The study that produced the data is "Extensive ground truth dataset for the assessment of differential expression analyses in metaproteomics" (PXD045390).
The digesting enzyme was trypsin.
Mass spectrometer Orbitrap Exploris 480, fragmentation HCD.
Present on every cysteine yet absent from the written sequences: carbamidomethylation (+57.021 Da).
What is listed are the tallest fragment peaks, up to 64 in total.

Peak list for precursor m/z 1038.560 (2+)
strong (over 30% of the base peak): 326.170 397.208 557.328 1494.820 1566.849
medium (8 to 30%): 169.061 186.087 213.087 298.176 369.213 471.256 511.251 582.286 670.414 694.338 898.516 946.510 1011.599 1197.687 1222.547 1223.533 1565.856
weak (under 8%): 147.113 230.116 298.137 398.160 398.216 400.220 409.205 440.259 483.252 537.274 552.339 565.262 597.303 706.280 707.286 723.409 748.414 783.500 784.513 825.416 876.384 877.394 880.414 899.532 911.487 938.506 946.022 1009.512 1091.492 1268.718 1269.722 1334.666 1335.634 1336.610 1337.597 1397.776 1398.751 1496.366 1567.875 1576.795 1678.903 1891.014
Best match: GQPDIAPEAWIDLLPDVVK
Confidence: very high, 99%
Other possibilities: nothing close
Mods: none | Molecular formula: C96H150N22O29 | Calculated monoisotopic mass: 2075.0939 Da | Intensity explained: 70% | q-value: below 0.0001
Fragment annotation: y1 (147.113), b2-NH3 (169.061), b2 (186.087), int. PD (213.087), int. APE (298.137), int. PDI (326.170), int. PDIA (397.208), b4 (398.160), a5 (483.252), b5 (511.251), y5 (557.328), b6-NH3 (565.262), b6 (582.286), int. PEAWI (597.303), y6 (670.414), y7 (783.500), y8 (898.516), y17²⁺ (946.022), y9 (1011.599), y10 (1197.687), y11 (1268.718), y11 M+1 (1269.722), y12 (1397.776), y13 (1494.820), y14 (1565.856), y14 M+1 (1566.849), y17 (1891.014)